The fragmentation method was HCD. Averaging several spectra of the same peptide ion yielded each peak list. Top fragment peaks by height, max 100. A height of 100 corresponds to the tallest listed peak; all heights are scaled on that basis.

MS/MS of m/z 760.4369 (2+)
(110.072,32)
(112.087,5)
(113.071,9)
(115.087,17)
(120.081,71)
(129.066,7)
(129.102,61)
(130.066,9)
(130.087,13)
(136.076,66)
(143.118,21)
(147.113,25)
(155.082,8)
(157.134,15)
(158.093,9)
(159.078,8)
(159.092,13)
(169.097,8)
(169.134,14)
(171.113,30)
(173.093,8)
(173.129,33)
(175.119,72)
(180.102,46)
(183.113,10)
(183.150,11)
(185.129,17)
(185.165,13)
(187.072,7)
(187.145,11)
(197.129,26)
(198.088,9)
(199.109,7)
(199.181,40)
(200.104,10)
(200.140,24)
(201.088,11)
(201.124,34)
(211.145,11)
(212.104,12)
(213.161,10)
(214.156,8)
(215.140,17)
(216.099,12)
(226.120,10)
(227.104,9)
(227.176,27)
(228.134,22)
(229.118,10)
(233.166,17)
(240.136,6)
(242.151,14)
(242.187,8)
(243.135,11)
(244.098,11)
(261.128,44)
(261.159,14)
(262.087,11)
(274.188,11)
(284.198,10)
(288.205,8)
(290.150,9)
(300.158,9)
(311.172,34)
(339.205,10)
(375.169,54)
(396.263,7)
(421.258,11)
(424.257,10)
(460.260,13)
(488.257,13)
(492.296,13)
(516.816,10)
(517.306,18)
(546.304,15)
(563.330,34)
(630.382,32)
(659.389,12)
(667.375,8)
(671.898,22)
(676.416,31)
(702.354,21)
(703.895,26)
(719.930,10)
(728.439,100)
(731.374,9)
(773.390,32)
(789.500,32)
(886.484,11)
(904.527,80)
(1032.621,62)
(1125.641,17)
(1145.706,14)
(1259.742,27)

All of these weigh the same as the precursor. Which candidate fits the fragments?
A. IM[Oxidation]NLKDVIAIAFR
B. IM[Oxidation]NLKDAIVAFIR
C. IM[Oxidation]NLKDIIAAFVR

(C)
A count of matched b and y ions gives 13 for A, 14 for B and 18 for C.

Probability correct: 99%
Fragment matches: immonium R-NH3 = 112.087, immonium F = 120.081, y1-NH3 = 158.093, y1 = 175.119, b2-CH4SO = 197.129, b2 = 261.128, y2 = 274.188, AAF internal = 290.150, b3-CH4SO = 311.172, b3 = 375.169, y3 = 421.258, b4-CH4SO = 424.257, a4 = 460.260, b4 = 488.257, y4 = 492.296, y9 2+ = 516.816, y5-NH3 = 546.304, y5 = 563.330, y11 2+ = 630.382, y6-NH3 = 659.389, b6-CH4SO = 667.375, y12-CH4SO 2+ = 671.898, y6 = 676.416, y12 2+ = 703.895, precursor-CH4SO 2+ = 728.439, b6 = 731.374, y7 = 789.500, y8 = 904.527, y9 = 1032.621, y10 = 1145.706, y11 = 1259.742